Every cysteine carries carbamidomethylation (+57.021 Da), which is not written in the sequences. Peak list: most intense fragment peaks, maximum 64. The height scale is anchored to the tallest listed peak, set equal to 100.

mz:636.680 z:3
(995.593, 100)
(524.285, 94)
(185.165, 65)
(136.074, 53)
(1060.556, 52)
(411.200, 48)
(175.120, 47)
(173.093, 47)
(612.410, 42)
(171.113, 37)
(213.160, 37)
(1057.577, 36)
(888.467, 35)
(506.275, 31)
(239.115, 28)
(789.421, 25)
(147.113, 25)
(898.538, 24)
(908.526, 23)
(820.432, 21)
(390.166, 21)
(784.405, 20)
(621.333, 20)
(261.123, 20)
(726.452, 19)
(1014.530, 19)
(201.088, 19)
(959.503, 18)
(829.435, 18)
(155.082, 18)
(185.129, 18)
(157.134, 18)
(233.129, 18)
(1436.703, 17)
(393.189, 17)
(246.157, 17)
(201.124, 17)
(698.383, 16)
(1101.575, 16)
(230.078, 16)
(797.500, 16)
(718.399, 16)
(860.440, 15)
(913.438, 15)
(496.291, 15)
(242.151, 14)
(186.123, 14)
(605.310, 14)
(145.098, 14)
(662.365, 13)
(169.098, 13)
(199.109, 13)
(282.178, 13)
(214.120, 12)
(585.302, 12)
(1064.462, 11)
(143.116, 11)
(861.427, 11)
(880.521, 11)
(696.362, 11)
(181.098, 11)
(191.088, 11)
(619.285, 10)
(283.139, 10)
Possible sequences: {"THTAIPYEPTANPALLAK": "99%"}
Modifications: none | Formula: C87H138N22O26 | Observed mass: 1907.018 Da
Identified fragments:
136.074: imm(Y)
147.113: y1+
201.124: y2-NH3+
239.115: b2+
283.139: internal ANP
390.166: internal PYE
393.189: b4-H2O+
411.200: b4+
496.291: a5+
506.275: b5-H2O+
524.285: b5+
612.410: y6+
621.333: b6+
726.452: y7+
784.405: b7+
880.521: y9-H2O+
898.538: y9+
913.438: b8+
995.593: y10+

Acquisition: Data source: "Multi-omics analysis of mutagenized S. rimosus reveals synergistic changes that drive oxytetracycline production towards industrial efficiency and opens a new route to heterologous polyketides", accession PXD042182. The specimen is from Streptomyces rimosus subsp. rimosus. Conditions of this sample: material: cells. The proteins had been digested by trypsin. Analysis was carried out on Q Exactive HF. The peak lists were processed by MaxQuant, which moves fragments of known charge to their 1+ m/z.